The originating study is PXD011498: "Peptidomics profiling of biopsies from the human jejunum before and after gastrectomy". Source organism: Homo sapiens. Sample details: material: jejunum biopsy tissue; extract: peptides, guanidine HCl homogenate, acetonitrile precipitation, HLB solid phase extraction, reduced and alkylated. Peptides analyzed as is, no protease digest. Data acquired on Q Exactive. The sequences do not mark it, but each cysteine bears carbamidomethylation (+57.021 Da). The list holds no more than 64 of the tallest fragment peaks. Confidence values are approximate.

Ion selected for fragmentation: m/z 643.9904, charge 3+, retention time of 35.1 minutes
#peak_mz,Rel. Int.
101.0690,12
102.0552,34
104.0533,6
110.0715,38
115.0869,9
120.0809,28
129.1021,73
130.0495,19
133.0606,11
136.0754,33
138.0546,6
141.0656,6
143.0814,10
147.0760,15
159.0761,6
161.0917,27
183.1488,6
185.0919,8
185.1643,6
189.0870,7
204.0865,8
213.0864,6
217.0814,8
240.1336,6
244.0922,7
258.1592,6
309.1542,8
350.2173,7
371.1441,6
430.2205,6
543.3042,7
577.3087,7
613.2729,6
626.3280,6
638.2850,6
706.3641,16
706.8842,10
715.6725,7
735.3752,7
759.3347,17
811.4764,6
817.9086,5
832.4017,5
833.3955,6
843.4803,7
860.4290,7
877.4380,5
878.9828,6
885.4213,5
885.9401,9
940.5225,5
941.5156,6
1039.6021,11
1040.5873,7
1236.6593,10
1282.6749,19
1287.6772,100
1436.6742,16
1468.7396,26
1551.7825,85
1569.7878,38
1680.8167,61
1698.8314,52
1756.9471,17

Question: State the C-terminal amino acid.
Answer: A (alanine).

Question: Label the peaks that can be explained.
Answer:
161.0917 y2 +AA
350.2173 b3 +IVH
811.4764 b7
940.5225 b8 +E
1282.6749 b11 +VNE
706.3641 b12++ +E
1468.7396 b13 +G
1569.7878 b14 +T
1698.8314 b15 +E
143.0814 y2-H2O
1551.7825 b14-H2O
1680.8167 b15-H2O
185.1643 a2
141.0656 int GT-H2O
159.0761 int GT
244.0922 int NE
102.0552 imm. E
110.0715 imm. H
120.0809 imm. F

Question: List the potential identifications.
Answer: IVHKSFVEVNEEGTEAAA
P(correct): 0.99

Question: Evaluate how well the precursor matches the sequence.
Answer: Computed m/z 643.9899, giving +0.7 ppm error.

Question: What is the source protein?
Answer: Leukocyte elastase inhibitor (SERPINB1, P30740), residues 318 to 335.

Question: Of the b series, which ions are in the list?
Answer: b3, b7, b8, b11, b12, b13, b14 and b15.

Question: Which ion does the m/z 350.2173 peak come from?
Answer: m/z 350.2173 corresponds to b3, i.e. the first 3 residues (IVH), charge 1+.